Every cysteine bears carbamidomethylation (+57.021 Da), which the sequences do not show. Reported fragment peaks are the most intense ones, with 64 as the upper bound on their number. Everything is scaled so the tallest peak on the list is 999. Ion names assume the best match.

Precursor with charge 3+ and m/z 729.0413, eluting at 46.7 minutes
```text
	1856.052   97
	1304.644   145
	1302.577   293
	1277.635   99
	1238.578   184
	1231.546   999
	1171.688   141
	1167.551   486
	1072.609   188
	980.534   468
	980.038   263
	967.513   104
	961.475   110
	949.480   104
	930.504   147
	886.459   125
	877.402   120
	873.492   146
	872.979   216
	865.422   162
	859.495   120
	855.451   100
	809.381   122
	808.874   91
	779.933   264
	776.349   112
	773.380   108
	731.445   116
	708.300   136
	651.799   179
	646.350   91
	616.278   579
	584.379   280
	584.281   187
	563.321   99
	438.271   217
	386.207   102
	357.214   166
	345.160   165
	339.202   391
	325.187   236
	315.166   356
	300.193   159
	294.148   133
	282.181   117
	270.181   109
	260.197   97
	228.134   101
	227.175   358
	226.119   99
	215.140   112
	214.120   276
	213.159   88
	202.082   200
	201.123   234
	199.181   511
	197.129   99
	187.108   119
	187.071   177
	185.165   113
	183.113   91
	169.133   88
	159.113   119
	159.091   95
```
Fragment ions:
m/z 294.148: y2 +M[Oxidation]K
m/z 776.349: y6
m/z 877.402: y7 +T
m/z 1231.546: y10 +PQE
m/z 616.278: y10 2+
m/z 1302.577: y11 +A
m/z 651.799: y11 2+
m/z 808.874: y14 2+ +SNI
m/z 865.422: y15 2+ +L
m/z 270.181: b3 +GVI
m/z 357.214: b4 +S
m/z 1167.551: y10-CH4SO
m/z 584.281: y10-CH4SO 2+
m/z 1238.578: y11-CH4SO
m/z 949.480: y17-H2O 2+
m/z 339.202: b4-H2O
m/z 438.271: b5-H2O
m/z 282.181: internal IAP
m/z 300.193: internal VIS
m/z 315.166: internal LSN
m/z 386.207: internal SNIA
m/z 708.300: internal PQETHD
m/z 809.381: y14 2+ isotope
Leading candidate: GVISVLSNIAPQETHDMVM[Oxidation]K, probability 85%; or anything else, probability 15%
Molecular formula: C93H157N25O31S2
Calculated monoisotopic mass: 2184.0919 Da
Precursor mass error: +4.7 ppm
Share of listed intensity explained: 45%
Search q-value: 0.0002
Species: Anaerostipes caccae
Measured neutral mass: 2184.102 Da
Likely co-fragmented peptide: IIVDSVSGDKVNVQFPVGAIK/3 at m/z 729.08, with b2 227.175, y2 260.197, y6 584.379, y7 731.445, b9 886.459, y11 1171.688

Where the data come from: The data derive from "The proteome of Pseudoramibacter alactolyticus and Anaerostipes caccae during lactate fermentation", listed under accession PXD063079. Species listed for the study: Anaerostipes caccae and Pseudoramibacter alactolyticus. Experimental condition: material: cells; time: mid-exponential phase. Enzymatic digestion was performed using trypsin. Measured on Q Exactive (HCD).